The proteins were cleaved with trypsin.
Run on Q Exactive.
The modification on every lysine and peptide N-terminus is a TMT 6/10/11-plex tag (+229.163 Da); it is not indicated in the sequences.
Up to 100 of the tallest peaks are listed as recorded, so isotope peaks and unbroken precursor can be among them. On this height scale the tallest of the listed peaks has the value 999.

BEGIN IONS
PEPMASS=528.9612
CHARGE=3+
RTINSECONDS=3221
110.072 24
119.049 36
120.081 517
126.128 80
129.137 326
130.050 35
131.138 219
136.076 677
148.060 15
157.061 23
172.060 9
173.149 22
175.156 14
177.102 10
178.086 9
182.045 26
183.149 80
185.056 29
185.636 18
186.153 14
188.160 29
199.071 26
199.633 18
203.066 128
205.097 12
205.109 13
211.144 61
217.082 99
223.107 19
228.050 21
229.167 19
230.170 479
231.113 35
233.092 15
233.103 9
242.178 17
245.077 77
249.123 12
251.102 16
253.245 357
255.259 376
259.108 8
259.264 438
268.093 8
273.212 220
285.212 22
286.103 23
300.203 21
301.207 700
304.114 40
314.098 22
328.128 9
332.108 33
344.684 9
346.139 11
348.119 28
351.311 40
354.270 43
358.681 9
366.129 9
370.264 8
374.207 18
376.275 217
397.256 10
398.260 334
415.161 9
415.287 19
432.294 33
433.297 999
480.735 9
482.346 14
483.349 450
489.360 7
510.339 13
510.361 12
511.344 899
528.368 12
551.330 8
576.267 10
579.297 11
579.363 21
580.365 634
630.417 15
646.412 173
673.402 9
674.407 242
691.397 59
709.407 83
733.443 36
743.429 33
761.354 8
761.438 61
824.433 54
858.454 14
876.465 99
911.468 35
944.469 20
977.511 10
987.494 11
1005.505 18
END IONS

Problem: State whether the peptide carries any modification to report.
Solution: Yep: deamidation on N6.

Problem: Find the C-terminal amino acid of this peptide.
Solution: K (lysine).

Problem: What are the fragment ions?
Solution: 376.28 -> y1; 433.30 -> y2; 580.37 -> y3; 709.41 -> y4; 824.43 -> y5; 911.47 -> y6; 301.21 -> b1; 398.26 -> b2; 511.34 -> b3; 674.41 -> b4; 761.44 -> b5; 876.47 -> b6; 1005.51 -> b7; 415.29 -> y2-H2O; 691.40 -> y4-H2O; 743.43 -> b5-H2O; 858.45 -> b6-H2O; 987.49 -> b7-H2O; 273.21 -> a1; 370.26 -> a2; 483.35 -> a3; 646.41 -> a4; 733.44 -> a5; 977.51 -> a7; 177.10 -> int(FG-CO); 183.15 -> int(PI-CO); 185.06 -> int(SN(deam)-H2O); 203.07 -> int(SN(deam)); 205.10 -> int(FG); 211.14 -> int(PI); 217.08 -> int(N(deam)E-CO); 223.11 -> int(YS-CO); 233.09 -> int(YS-H2O); 245.08 -> int(N(deam)E); 251.10 -> int(YS); 314.10 -> int(SN(deam)E-H2O); 332.11 -> int(SN(deam)E); 348.12 -> int(YSN(deam)-H2O); 366.13 -> int(YSN(deam)); 374.21 -> int(PIY); 576.27 -> int(PIYSN(deam)); 120.08 -> immonium F; 136.08 -> immonium Y; 230.17 -> intact tag; 126.13 -> tag reporter; 129.14 -> tag reporter; 131.14 -> tag reporter

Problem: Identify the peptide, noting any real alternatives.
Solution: APIYSN(deam)EFGK
Assignment confidence: 0.99

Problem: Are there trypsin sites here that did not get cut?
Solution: There are none.

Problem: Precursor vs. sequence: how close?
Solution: The error is +1.0 ppm, given a calculated m/z of 528.9606.

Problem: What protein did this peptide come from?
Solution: Cupin type-1 domain-containing protein (KIW84_055587, A0A9D4WZ10, Pisum sativum), residues 260 to 269.

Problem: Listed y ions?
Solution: y1, y2, y3, y4, y5 and y6.